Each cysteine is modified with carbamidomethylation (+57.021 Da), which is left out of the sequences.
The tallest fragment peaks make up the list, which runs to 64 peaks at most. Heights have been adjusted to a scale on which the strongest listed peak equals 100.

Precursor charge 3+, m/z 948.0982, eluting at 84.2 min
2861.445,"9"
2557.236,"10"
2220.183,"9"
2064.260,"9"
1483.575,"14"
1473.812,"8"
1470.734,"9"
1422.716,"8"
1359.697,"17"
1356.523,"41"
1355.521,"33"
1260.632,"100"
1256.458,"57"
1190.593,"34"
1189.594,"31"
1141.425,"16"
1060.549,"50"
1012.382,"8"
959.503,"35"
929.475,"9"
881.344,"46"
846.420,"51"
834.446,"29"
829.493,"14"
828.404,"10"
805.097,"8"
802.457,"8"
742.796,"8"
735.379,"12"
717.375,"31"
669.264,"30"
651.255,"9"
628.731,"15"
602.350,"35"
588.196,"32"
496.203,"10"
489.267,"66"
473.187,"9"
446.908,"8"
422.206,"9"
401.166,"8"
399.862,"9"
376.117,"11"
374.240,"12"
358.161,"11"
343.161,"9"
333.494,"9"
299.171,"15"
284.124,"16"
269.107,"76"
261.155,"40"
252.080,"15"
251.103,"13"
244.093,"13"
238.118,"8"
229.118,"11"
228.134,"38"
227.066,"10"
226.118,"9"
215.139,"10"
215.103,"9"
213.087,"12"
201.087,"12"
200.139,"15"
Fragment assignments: 261.155 [y2], 374.240 [y3], 489.267 [y4], 602.350 [y5], 717.375 [y6], 846.420 [y7], 959.503 [y8], 1060.549 [y9], 1189.594 [y10], 1260.632 [y11], 1359.697 [y12], 269.107 [b2], 669.264 [b6], 881.344 [b8], 1012.382 [b9], 1141.425 [b10], 1256.458 [b11], 628.731 [b11^2], 1355.521 [b12], 1483.575 [b13], 828.404 [y7-18], 1470.734 [y13-17], 735.379 [y13-18^2], 651.255 [b6-18], 200.139 [internal-VQ-28], 201.087 [internal-AE], 213.087 [internal-PD], 215.103 [internal-DV], 215.139 [internal-TI], 228.134 [internal-VQ], 229.118 [internal-DI], 299.171 [internal-QVA], 343.161 [internal-DVQ], 358.161 [internal-IED], 376.117 [internal-DME], 401.166 [internal-PESS], 473.187 [internal-EDID], 588.196 [internal-PDMED], 1190.593 [y10 M+1], 1356.523 [b12 M+1]
Best hit: MHPESSPDMEDVQVAETIEDIDLNK [secure, 99%]
Modified residues: none; Molecular formula: C118H188N30O47S2; Calculated mass: 2841.2685 Da; Precursor mass error: +1.5 ppm; Share of listed intensity explained: 81%; Cleavages seen: 18 of 24; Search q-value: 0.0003

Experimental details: Proteins were subjected to digestion with trypsin. The instrument in this experiment was Q Exactive.